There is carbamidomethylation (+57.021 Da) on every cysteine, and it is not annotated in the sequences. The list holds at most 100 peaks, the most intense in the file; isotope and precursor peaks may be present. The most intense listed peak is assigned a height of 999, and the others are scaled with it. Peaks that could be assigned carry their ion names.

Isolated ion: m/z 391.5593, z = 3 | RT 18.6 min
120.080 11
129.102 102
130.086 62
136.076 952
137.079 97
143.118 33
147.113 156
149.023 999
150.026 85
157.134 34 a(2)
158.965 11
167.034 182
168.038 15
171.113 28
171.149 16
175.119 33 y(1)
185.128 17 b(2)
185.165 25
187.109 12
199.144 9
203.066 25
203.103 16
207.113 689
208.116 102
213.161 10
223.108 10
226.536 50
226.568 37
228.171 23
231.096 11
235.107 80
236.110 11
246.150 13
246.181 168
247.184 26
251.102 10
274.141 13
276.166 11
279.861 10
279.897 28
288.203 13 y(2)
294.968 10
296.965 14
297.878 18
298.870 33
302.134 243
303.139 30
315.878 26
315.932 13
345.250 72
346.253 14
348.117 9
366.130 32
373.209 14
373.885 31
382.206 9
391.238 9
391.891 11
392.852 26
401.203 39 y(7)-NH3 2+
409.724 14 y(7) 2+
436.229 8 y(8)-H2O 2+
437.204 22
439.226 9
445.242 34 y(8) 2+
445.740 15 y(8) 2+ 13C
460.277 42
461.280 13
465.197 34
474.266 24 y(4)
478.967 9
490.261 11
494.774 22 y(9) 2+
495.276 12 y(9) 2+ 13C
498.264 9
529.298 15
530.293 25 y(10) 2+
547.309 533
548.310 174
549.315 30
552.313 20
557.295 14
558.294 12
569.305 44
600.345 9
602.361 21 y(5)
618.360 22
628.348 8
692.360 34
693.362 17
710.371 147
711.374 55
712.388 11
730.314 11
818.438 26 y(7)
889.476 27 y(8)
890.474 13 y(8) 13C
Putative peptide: LAVASEKGEIR
Reliability: fairly confident
Mods: none
Error: -0.0 ppm
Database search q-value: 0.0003
Measured neutral mass: 1171.656 Da

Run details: The sample originates from Fomitopsis pinicola. Protein digestion was performed with trypsin. Instrument used: Orbitrap Exploris 480.